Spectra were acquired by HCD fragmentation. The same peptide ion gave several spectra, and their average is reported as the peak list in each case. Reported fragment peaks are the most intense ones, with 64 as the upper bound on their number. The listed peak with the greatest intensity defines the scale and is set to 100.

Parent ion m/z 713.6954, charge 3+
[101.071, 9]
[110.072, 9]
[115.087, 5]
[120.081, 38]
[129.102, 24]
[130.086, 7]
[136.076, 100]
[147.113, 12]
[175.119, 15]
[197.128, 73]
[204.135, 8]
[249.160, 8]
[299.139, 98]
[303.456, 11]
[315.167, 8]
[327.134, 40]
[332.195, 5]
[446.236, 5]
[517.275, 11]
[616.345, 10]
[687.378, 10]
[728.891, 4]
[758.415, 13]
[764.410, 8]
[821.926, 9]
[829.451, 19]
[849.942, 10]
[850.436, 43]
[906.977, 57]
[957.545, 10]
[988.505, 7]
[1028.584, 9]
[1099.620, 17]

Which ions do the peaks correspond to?
ion	m/z
imm. Q	101.071
y1-18	129.102
y1-17	130.086
imm. Y	136.076
y1	147.113
y2	204.135
a2	299.139
y3-17	315.167
b2	327.134
y3	332.195
y4	446.236
y5	517.275
y6	616.345
y7	687.378
y15(2+)	728.891
y8	758.415
y16(2+)	764.410
y17(2+)	821.926
y9	829.451
y18(2+)	850.436
y19(2+)	906.977
y10	957.545
y20(2+)	988.505
y11	1028.584
y12	1099.620

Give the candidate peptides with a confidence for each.
1. YYLGN[+0.9840]ADEIAAKAAAVANQGK (secure)